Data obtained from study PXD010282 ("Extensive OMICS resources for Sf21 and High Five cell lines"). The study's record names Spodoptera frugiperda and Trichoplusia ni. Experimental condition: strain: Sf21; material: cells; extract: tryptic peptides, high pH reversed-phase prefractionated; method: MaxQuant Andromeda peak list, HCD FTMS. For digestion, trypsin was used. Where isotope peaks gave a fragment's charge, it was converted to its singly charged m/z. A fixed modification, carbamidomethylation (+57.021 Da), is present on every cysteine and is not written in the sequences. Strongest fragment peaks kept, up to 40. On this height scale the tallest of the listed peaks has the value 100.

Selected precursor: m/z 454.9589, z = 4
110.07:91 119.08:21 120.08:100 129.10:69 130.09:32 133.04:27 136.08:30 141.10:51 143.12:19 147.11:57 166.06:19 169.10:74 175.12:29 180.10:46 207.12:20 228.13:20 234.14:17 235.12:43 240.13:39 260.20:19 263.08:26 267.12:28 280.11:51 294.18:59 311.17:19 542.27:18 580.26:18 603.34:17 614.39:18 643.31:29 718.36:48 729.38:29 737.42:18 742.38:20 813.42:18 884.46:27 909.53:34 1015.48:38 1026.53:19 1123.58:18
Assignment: CFLM[Oxidation]PHPGHSVEDFK
Estimated probability: 60%
Peak labels:
110.07,imm. H
120.08,imm. F
129.10,y1-H2O
130.09,y1-NH3
133.04,a1
147.11,y1
280.11,a2
294.18,y2
1015.48,y9